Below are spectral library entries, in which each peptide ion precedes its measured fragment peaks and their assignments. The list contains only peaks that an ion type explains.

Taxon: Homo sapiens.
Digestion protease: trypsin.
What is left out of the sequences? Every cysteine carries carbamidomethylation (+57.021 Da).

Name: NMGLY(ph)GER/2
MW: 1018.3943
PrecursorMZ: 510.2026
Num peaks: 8
344.157 5 y3-NH3
361.180 7 y3
604.215 28 y4
699.289 1 y5-H2O
717.296 4 y5
756.311 7 y6-H2O
774.321 100 y6
905.370 2 y7
Conf.: 0.99

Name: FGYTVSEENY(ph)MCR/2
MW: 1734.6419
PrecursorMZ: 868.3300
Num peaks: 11
451.202 13 b4-H2O
466.189 17 y3
550.263 32 b5-H2O
568.272 19 b5
709.227 31 y4
823.268 28 y5
859.323 15 precursor-H2O++
952.300 30 y6
1081.341 24 y7
1168.381 100 y8
1267.446 17 y9
Conf.: 0.99

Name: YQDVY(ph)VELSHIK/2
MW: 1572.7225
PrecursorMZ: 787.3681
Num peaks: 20
292.128 3 b2
390.131 3 b3-NH3
407.161 11 b3
478.233 3 a4
484.292 7 y4
489.208 2 b4-NH3
506.227 10 b4
597.367 6 y5
641.808 23 y10++
696.824 4 y11-H2O++
726.416 8 y6
749.255 11 b5
825.488 8 y7
848.332 4 b6
1068.514 9 y8
1167.590 4 y9
1265.594 1 y10-NH3
1282.603 20 y10
1314.540 3 b10
1573.731 100 precursor
Conf.: 0.99

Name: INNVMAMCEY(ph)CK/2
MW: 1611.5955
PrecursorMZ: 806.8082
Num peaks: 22
228.131 22 b2
328.158 15 int. NNV
342.177 50 b3
345.156 8 int. NVM
413.249 41 a4
424.223 8 b4-NH3
441.245 35 b4
485.651 12 y6++
544.293 9 a5
550.169 11 y3
572.281 9 b5
626.295 14 b6-NH3
643.322 8 b6
679.218 19 y4
797.794 7 precursor-H2O++
839.245 15 y5
970.285 38 y6
1041.325 100 y7
1154.356 9 y8-H2O
1172.369 66 y8
1271.430 9 y9
1385.479 13 y10
Conf.: 0.99

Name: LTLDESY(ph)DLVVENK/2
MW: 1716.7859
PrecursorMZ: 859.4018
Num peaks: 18
261.156 22 y2
330.169 21 int. TLD
372.184 36 y3-H2O
390.198 91 y3
443.250 43 b4
489.270 100 y4
588.337 16 y5
752.332 42 y12++
816.453 26 y7
850.398 25 precursor-H2O++
850.897 80 precursor-NH3++
999.373 18 b8-H2O
1059.468 17 y8
1130.487 23 b9
1146.509 58 y9
1275.559 23 y10
1328.604 20 b11
1390.573 41 y11
Conf.: 0.99

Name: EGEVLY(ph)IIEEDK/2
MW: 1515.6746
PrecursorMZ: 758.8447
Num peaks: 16
316.109 23 b3
391.184 19 y3
397.169 59 b4-H2O
415.180 43 b4
510.254 20 b5-H2O
520.231 37 y4
551.759 20 y8++
601.294 55 y9++
633.309 88 y5
749.842 31 precursor-H2O++
753.281 17 b6-H2O
979.466 15 b8-H2O
989.425 100 y7
1102.506 76 y8
1201.571 16 y9
1202.566 22 y9 isotope
Conf.: 0.99